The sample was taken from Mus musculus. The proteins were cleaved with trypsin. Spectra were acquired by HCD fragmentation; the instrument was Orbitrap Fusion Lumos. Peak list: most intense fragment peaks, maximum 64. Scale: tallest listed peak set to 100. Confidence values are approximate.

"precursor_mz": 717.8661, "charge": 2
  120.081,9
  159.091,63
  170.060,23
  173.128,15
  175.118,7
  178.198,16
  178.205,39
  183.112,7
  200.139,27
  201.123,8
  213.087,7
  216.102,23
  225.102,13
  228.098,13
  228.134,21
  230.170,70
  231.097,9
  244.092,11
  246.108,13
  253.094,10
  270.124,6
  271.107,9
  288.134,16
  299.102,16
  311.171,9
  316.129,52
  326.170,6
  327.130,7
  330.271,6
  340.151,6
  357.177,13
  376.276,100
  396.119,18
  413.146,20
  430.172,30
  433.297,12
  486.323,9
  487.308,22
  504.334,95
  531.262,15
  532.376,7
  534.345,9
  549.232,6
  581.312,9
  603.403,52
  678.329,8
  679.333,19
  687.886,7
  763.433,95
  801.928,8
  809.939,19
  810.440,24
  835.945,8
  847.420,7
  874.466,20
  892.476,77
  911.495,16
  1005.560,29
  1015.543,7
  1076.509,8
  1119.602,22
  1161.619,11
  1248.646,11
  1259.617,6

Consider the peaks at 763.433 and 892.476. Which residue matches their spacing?
The difference is 129.043, which corresponds to glutamate (E), residue mass 129.043.

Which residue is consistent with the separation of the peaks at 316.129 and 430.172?
Observed 114.043, residue mass 114.043, matched to asparagine (N).

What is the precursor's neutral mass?
The m/z less the proton mass (1.00728), all multiplied by 2, is 1433.718 Da.

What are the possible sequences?
#1 WENLEC(cam)VQK(tmt) (confidence 99%)

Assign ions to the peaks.
159.09 Imm-W | 200.14 internal-NL-CO | 228.13 internal-NL | 230.17 intact tag | 244.09 internal-EN | 288.13 a2 | 316.13 b2 | 357.18 internal-ENL | 376.28 y1 | 413.15 b3-NH3 | 430.17 b3 | 486.32 y2-H2O | 487.31 y2-NH3 | 504.33 y2 | 603.40 y3 | 763.43 y4 | 874.47 y5-H2O | 892.48 y5 | 1005.56 y6 | 1119.60 y7 | 1248.65 y8

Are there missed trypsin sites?
Missed sites: 0.

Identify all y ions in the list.
y1, y2, y3, y4, y5, y6, y7 and y8.

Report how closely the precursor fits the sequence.
The calculated m/z is 717.8661, so the error is 0.0 ppm.

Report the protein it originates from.
Macrophage mannose receptor 1 (Mrc1, Q61830), residues 327 to 335.